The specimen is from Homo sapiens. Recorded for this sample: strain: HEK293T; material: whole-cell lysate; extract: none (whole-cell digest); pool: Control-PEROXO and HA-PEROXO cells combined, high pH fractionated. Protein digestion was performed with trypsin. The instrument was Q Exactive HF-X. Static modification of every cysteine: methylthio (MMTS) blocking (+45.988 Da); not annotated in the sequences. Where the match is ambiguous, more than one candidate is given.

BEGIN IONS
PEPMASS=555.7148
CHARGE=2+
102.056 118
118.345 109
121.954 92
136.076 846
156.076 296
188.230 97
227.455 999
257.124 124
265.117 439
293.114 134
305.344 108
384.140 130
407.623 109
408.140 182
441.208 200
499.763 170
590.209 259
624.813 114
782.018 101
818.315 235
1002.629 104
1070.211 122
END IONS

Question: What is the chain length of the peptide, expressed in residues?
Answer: Peptide length = 9 residues.

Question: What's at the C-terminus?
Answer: Residue: histidine (H).

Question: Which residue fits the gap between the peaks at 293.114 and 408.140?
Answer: The gap is 115.026, which matches aspartate (D), residue mass 115.027.

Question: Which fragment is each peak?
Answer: 156.076 (y_1 +H), 257.124 (y_2 +T), 441.208 (y_4 +PS), 590.209 (y_5 +C), 818.315 (y_7 +DI), 293.114 (b_2 +YE), 408.140 (b_3 +D), 265.117 (a_2), 102.056 (immonium E), 136.076 (immonium Y)

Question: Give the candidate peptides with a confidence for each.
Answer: YEDICPSTH (prob. 0.99)